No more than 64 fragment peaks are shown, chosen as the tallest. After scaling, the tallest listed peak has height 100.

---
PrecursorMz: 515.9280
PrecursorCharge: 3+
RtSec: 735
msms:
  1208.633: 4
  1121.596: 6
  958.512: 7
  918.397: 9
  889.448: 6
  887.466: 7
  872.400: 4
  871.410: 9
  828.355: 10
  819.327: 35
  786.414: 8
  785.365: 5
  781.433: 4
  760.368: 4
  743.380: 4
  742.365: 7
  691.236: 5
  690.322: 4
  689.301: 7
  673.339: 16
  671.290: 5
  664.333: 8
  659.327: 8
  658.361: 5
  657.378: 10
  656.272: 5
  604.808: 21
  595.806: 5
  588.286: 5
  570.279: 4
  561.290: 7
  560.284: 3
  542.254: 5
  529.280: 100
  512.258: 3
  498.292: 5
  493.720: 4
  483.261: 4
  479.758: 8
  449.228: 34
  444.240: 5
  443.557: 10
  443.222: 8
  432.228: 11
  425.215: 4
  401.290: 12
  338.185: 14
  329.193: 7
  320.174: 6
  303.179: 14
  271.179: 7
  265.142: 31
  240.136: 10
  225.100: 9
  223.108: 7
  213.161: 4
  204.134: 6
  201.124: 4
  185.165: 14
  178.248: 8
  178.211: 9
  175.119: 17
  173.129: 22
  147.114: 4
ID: SLHSYATEKPEGAR
Confidence in the match: 99%
Matched intensity: 64% | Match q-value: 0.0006 | Observed mass: 1544.762 Da | Order not fixed by the main ion series: S1-L2, G12-A13
Ion assignments: [(173.129, "a2"), (175.119, "y1"), (201.124, "b2"), (225.100, "HS internal"), (265.142, "y5++"), (303.179, "y3"), (320.174, "b3-H2O"), (329.193, "y6++"), (338.185, "b3"), (425.215, "b4"), (432.228, "y4"), (444.240, "y8++"), (449.228, "y12+++"), (479.758, "y9++"), (512.258, "y5-NH3"), (529.280, "y5"), (561.290, "y10++"), (570.279, "b5-H2O"), (588.286, "b5"), (595.806, "y11-H2O++"), (604.808, "y11++"), (657.378, "y6"), (659.327, "b6"), (664.333, "y12-H2O++"), (673.339, "y12++"), (742.365, "b7-H2O"), (760.368, "b7"), (786.414, "y7"), (871.410, "b8-H2O"), (887.466, "y8"), (958.512, "y9"), (1121.596, "y10")]

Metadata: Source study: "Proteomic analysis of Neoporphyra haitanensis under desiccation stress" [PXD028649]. organism=Pyropia haitanensis. Freeze-dried thalli lysed in SDT buffer, acetone-precipitated, trypsin-digested, desalted; peptides fractionated and analysed by nano-LC (Easy-nLC 1200, PepMap C18) MS/MS on an Orbitrap Fusion Lumos; label-free quantification. Sample details: material: thalli; treatment: hydrated (control). Proteins were subjected to digestion with trypsin. The spectra come from Orbitrap Fusion Lumos, and fragmentation was by HCD.